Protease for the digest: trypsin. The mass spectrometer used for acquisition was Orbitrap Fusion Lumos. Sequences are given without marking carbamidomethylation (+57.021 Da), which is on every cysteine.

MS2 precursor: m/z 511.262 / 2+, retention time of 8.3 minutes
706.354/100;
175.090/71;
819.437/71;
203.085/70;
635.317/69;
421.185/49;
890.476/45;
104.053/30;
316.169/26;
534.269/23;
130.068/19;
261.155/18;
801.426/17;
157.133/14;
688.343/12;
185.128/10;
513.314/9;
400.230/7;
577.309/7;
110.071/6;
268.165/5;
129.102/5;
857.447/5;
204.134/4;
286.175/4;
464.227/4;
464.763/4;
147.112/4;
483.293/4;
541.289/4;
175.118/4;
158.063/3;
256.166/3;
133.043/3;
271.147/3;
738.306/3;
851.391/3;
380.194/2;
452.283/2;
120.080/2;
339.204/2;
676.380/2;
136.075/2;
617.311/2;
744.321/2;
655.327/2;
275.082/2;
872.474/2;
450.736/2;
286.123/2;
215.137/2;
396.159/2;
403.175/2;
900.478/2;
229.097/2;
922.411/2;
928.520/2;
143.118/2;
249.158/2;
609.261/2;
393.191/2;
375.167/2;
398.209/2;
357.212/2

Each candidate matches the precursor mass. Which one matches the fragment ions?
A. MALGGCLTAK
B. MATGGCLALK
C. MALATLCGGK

Candidate C.

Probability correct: 99%
Labelled peaks: y1 (147.11) | y2 (204.13) | y3 (261.16) | y4 (421.19) | y5 (534.27) | y6 (635.32) | y7 (706.35) | y8 (819.44) | y9 (890.48) | b2 (203.09) | b3 (316.17) | y1-H2O (129.10) | y4-H2O (403.18) | y6-H2O (617.31) | y7-H2O (688.34) | y8-H2O (801.43) | a2 (175.09) | internal AL-CO (157.13) | internal AL (185.13) | internal TL (215.14) | internal ALA (256.17) | internal LAT-H2O (268.17) | internal CGG (275.08) | internal LAT (286.18) | internal ALAT (357.21) | internal TLC (375.17) | M immonium (104.05) | C(cam) immonium (133.04)